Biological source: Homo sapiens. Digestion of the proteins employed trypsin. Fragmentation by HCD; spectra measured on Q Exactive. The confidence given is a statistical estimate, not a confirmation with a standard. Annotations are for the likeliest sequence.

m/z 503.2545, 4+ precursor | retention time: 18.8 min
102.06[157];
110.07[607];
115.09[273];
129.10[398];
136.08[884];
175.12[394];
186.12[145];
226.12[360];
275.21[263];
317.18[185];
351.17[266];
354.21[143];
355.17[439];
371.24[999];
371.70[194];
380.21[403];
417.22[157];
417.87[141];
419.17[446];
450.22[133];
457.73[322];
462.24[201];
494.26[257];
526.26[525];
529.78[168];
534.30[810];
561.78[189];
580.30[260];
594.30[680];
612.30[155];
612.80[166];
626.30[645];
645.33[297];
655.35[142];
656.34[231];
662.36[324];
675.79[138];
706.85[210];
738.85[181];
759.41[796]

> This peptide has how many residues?
Residues: 16.

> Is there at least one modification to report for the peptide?
Yes, specifically oxidation on M2.

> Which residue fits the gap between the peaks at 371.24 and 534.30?
The peaks are 163.06 apart, matching tyrosine (Y) with residue mass 163.06.

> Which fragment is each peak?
{"y1 +R": 175.12, "y3 +PV": 371.24, "y3 2+": 186.12, "y4 +Y": 534.30, "y5 +Q": 662.36, "y6 +P": 759.41, "y6 2+": 380.21, "b3 +RM(ox)D": 419.17, "b7 2+": 457.73, "b8 2+ +H": 526.26, "b8 3+": 351.17, "b9 2+ +A": 561.78, "b10 2+ +E": 626.30, "b10 3+": 417.87, "b11 3+ +P": 450.22, "b12 2+ +Q": 738.85, "y3-NH3": 354.21, "y5-NH3": 645.33, "y6-NH3 2+": 371.70, "b3-CH4SO": 355.17, "internal PQ": 226.12, "Imm-E": 102.06, "Imm-H": 110.07, "Imm-Y": 136.08}

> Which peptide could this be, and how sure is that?
RM(ox)DERPIHAEPQYPVR
Chance of being right: 0.99

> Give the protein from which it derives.
Cadherin-2 (CDH2, P19022), residues 808 to 823.

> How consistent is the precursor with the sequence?
Calculated m/z: 503.2548; error: -0.6 ppm.